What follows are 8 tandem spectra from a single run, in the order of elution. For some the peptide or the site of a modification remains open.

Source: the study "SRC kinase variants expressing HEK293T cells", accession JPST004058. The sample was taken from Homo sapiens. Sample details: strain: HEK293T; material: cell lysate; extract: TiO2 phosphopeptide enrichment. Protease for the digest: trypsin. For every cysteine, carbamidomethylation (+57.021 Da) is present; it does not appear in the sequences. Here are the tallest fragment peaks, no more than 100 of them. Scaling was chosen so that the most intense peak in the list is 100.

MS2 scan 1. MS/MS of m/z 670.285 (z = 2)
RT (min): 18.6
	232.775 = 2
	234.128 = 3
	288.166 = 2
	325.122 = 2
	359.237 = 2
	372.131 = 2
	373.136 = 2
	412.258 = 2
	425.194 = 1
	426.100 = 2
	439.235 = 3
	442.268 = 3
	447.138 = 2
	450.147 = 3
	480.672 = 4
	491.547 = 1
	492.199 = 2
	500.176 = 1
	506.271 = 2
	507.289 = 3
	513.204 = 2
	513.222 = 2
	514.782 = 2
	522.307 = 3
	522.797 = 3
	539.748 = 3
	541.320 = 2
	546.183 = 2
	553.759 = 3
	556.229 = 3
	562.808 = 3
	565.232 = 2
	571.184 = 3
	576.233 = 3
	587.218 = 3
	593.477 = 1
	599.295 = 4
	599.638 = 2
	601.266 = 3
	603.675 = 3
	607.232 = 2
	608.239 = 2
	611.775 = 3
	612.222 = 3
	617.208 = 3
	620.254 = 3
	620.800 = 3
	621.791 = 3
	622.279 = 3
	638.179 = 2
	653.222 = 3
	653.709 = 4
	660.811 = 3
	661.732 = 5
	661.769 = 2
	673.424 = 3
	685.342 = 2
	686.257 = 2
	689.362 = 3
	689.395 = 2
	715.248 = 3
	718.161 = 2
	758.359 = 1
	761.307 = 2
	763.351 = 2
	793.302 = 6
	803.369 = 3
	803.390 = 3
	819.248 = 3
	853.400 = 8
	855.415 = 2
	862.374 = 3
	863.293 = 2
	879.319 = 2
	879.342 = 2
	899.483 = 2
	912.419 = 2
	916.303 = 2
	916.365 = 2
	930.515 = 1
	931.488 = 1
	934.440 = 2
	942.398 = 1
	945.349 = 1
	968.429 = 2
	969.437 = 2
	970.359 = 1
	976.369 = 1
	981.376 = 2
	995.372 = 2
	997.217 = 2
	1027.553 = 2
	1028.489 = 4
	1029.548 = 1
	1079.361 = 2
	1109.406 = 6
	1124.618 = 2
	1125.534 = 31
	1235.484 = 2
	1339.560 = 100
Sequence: Y[+79.9663]KDESDYALR
Assignment confidence: 90%
Calculated monoisotopic mass: 1338.5493 Da; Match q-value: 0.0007
Fragment ions:
mz,ion
359.237,y(3)
522.307,y(4)
853.400,y(7)
968.429,y(8)
372.131,b(2)
661.769,precursor-NH3 2+
1339.560,precursor
969.437,y(8) M+1

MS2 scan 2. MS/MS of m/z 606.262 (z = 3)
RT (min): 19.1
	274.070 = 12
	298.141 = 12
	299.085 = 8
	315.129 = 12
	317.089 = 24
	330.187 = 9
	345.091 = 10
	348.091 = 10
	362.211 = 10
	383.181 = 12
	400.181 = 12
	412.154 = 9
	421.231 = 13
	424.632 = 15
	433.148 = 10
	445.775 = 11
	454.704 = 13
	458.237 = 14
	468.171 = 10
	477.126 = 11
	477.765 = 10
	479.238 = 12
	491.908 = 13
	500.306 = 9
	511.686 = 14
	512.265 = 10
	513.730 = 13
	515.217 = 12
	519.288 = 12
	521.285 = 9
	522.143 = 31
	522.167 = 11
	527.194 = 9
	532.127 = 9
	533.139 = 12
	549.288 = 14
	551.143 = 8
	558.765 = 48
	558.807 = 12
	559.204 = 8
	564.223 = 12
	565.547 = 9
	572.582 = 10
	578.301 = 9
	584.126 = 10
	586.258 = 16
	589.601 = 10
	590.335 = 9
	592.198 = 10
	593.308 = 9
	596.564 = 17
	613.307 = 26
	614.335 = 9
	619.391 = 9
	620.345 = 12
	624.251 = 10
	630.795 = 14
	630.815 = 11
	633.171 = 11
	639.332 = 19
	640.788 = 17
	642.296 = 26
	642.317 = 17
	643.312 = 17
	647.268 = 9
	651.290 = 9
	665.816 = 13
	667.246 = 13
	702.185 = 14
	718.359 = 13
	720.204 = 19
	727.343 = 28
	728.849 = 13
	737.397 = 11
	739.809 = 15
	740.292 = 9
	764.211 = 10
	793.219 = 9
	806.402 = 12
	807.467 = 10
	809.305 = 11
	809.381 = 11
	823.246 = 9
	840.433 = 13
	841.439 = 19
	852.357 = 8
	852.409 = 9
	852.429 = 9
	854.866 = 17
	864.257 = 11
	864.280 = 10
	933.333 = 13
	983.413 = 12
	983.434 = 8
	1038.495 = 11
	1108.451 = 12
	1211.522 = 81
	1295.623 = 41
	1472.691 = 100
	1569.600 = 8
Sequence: TY[+79.9663]CQSGSLLNHNTNK
Assignment confidence: 95%
Calculated monoisotopic mass: 1815.7611 Da
Fragment ions:
mz,ion
613.307,y(5)
727.343,y(6)
840.433,y(7)
549.288,y(10) 2+
1472.691,y(13)
572.582,y(14) 3+
633.171,b(4)
720.204,b(5)
864.257,b(7)
458.237,y(4)-H2O
512.265,y(9)-NH3 2+
1295.623,y(12)-NH3
702.185,b(5)-H2O
317.089,a(2)
477.126,a(3)
433.148,int CQSG
479.238,int LNHN
532.127,int Y[+79.9663]CQ

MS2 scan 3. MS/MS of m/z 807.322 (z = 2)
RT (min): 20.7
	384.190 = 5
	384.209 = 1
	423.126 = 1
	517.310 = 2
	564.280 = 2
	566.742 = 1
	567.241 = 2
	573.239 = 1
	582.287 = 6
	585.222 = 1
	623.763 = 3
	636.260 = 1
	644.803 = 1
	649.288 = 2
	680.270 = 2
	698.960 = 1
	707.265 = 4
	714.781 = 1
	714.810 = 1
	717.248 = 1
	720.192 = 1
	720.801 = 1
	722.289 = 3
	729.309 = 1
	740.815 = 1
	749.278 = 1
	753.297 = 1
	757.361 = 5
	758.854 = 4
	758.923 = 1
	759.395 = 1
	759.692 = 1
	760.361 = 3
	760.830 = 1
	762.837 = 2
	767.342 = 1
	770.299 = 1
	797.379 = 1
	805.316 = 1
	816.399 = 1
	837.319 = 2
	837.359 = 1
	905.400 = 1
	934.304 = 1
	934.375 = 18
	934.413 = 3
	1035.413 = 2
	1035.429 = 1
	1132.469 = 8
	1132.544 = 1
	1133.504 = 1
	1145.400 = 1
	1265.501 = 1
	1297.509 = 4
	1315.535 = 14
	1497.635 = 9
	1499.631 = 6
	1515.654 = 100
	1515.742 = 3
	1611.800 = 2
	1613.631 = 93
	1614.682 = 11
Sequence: SLS[+79.9663]NPTPDYCHDK
Assignment confidence: 99%
Calculated monoisotopic mass: 1612.6229 Da
Fragment ions:
mz,ion
722.289,y(5)
837.319,y(6)
934.375,y(7)
1035.413,y(8)
1132.469,y(9)
566.742,y(9) 2+
623.763,y(10) 2+
707.265,y(11) 2+
680.270,b(6)
1315.535,y(11)-H3PO4
714.810,y(12)-H3PO4 2+
384.190,b(4)-H3PO4
582.287,b(6)-H3PO4
1613.631,precursor

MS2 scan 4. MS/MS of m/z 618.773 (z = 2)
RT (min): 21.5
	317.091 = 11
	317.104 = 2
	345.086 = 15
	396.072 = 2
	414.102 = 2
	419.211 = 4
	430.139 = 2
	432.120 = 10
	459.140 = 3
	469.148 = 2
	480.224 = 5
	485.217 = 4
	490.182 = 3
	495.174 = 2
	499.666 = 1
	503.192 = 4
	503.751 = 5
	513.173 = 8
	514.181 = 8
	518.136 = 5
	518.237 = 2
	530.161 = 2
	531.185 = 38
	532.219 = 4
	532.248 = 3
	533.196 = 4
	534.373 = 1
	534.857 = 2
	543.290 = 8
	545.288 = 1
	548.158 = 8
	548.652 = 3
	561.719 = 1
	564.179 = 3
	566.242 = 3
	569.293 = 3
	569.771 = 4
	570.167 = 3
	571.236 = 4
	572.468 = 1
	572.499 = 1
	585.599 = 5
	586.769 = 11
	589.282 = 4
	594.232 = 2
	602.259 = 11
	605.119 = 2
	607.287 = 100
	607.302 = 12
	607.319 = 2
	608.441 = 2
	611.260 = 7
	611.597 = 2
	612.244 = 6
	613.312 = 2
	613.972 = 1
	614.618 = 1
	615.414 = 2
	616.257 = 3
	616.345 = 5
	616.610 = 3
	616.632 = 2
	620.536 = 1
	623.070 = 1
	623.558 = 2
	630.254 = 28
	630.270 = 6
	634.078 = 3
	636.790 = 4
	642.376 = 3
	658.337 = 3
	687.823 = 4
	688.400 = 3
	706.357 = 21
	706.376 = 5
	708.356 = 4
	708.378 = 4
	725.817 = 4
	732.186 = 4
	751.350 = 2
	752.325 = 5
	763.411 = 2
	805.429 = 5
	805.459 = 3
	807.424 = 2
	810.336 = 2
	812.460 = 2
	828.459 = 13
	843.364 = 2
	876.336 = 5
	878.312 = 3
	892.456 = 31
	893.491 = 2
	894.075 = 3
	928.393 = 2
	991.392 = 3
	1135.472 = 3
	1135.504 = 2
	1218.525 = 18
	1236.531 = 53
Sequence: TY[+79.9663]SVVPM[+15.9949]TSR
Assignment confidence: 99%
Calculated monoisotopic mass: 1235.5257 Da; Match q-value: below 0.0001
Fragment ions:
mz,ion
607.287,y(5)
706.357,y(6)
805.429,y(7)
892.456,y(8)
345.086,b(2)
432.120,b(3)
531.185,b(4)
630.254,b(5)
543.290,y(5)-CH4SO
589.282,y(5)-H2O
828.459,y(8)-CH4SO
414.102,b(3)-H2O
513.173,b(4)-H2O
612.244,b(5)-H2O
317.091,a(2)
503.192,a(4)
602.259,a(5)
586.769,precursor-CH4SO 2+
1236.531,precursor
430.139,int Y[+79.9663]SV

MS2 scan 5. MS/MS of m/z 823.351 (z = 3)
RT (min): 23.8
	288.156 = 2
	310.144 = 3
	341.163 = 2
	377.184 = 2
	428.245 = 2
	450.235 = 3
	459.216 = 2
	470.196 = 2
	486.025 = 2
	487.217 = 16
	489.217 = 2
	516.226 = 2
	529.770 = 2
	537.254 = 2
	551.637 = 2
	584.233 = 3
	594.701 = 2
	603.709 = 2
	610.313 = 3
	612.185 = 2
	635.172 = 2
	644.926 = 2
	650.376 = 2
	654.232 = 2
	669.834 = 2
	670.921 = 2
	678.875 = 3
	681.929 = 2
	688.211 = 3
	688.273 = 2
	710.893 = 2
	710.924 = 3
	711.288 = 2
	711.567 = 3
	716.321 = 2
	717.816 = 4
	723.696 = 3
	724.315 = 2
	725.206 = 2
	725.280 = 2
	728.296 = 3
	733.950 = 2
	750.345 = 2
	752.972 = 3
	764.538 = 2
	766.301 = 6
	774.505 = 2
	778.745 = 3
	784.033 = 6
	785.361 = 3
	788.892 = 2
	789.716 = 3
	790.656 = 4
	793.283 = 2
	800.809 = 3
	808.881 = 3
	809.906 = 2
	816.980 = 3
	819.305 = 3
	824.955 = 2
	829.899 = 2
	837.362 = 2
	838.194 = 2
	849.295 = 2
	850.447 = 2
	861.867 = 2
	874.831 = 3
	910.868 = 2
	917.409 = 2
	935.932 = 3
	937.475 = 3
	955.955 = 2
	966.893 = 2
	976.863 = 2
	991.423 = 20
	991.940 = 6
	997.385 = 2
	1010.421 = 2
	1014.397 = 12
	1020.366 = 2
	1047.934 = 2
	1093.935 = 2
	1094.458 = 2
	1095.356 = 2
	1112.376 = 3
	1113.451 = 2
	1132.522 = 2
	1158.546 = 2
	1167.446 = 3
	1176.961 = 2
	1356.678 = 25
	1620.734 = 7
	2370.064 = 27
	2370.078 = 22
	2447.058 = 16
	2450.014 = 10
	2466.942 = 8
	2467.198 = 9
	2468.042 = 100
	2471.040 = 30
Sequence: DKDQPPS[+79.9663]PS[+79.9663]PPPQSEALSSTSR
Assignment confidence: 90%
Calculated monoisotopic mass: 2467.0305 Da; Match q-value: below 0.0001
Fragment ions:
mz,ion
450.235,y(4)
937.475,y(9)
1356.678,y(13)
1620.734,y(15)
991.423,y(18) 2+
487.217,b(4)
341.163,b(6) 2+
1112.376,b(9)
766.301,b(13) 2+
669.834,y(13)-H2O 2+
470.196,b(4)-NH3
750.345,b(7)-H3PO4
1014.397,b(9)-H3PO4
1095.356,b(9)-NH3
800.809,b(14)-H2O 2+
917.409,b(17)-H3PO4 2+
2468.042,precursor
288.156,int LSS

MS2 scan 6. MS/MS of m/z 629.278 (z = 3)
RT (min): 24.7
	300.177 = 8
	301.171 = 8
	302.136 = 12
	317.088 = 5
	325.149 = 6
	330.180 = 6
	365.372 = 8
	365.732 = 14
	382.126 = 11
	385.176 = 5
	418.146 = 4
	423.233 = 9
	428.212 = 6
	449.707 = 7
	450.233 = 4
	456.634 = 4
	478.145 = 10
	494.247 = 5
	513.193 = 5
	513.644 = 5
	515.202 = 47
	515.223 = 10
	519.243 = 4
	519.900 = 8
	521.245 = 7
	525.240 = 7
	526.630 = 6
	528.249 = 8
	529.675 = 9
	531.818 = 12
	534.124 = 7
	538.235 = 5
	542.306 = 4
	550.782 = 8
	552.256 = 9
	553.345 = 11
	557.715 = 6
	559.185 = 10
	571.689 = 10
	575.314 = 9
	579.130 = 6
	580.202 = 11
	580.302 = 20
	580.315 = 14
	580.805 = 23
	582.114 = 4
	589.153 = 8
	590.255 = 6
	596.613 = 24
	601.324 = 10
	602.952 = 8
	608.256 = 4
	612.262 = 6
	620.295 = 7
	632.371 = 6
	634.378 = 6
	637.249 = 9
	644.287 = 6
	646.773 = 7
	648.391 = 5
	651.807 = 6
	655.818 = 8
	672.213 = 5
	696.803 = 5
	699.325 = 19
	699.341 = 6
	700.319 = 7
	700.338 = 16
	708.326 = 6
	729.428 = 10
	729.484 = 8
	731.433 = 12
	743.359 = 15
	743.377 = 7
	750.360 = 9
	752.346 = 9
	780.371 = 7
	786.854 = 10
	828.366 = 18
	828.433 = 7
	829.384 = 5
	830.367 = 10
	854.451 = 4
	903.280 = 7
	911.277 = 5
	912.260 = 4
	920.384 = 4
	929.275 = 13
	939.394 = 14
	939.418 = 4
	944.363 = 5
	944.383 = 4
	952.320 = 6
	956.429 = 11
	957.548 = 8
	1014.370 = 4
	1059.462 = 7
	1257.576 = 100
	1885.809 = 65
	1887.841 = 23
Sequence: SKS[+79.9663]DSY[+79.9663]TLDPDTLRK
Assignment confidence: 55%
Competing matches: SKS[+79.9663]DS[+79.9663]YTLDPDTLRK (15%); S[+79.9663]KSDSY[+79.9663]TLDPDTLRK (10%)
Too few site-determining ions to place the modification firmly.
Fragment ions for the leading candidate:
mz,ion
632.371,y(5)
729.428,y(6)
957.548,y(8)
752.346,y(12) 2+
929.275,b(7)
786.854,y(13)-H3PO4 2+
911.277,b(7)-H2O
912.260,b(7)-NH3
456.634,b(7)-NH3 2+
944.383,b(8)-H3PO4
596.613,precursor-H3PO4 3+
1885.809,precursor

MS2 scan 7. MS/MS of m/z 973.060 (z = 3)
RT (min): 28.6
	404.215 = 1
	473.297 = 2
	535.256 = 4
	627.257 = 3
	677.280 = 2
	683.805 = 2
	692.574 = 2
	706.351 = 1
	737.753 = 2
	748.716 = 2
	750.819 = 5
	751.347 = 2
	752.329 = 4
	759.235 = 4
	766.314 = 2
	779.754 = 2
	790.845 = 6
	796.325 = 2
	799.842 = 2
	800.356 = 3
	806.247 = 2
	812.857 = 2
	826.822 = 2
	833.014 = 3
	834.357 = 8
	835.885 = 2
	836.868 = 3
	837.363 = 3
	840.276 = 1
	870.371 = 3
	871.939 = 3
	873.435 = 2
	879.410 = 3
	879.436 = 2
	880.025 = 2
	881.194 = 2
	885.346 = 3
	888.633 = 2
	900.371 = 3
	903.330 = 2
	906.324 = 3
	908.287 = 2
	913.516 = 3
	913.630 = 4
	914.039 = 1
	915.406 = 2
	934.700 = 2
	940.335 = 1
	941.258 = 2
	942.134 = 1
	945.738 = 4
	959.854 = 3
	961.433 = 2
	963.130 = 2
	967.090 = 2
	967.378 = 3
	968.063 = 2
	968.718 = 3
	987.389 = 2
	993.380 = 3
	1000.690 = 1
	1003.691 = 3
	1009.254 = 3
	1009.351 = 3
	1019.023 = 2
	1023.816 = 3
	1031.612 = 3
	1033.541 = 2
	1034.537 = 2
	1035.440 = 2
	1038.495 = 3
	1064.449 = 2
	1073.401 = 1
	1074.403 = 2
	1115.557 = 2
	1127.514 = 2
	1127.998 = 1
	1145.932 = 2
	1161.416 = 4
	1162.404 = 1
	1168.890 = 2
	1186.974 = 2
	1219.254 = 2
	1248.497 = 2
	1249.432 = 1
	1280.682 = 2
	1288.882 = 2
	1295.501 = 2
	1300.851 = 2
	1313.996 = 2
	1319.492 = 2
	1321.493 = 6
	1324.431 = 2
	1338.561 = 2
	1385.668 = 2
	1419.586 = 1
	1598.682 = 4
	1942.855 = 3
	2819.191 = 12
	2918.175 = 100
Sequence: FVENGCHDNPTLDVASDS[+79.9663]QSEMQEK
Assignment confidence: 45%
Competing matches: FVENGCHDNPTLDVASDSQS[+79.9663]EMQEK (40%)
Too few site-determining ions to place the modification firmly.
Fragment ions for the leading candidate:
mz,ion
404.215,y(3)
535.256,y(4)
1161.416,y(9)
1319.492,y(11)
1073.401,b(9)
1598.682,b(14)
799.842,b(14) 2+
1321.493,b(23) 2+
627.257,b(11)-H2O 2+
683.805,b(12)-H2O 2+
790.845,b(14)-H2O 2+
870.371,b(16)-NH3 2+
1248.497,b(22)-H2O 2+
967.378,precursor-NH3 3+

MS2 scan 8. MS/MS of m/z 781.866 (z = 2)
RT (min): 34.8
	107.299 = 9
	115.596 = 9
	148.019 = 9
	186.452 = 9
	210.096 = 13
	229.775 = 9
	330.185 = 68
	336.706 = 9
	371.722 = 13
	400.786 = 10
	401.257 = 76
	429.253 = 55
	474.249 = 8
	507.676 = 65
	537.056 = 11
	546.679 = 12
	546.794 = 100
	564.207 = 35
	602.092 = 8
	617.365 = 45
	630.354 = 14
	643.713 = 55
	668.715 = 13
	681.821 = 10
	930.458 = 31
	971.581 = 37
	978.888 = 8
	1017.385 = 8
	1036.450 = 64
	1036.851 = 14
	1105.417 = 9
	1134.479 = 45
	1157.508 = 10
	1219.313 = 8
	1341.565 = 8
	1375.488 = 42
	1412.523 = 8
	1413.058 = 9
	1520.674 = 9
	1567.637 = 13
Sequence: MVVVVSDDY[+79.9663]LQSK
Assignment confidence: 50%
Competing matches: MVVVVSDDYLQS[+79.9663]K (5%)
Too few site-determining ions to place the modification firmly.
Fragment ions for the leading candidate:
mz,ion
1134.479,y(9)
330.185,b(3)
429.253,b(4)
1017.385,y(8)-H2O
401.257,a(4)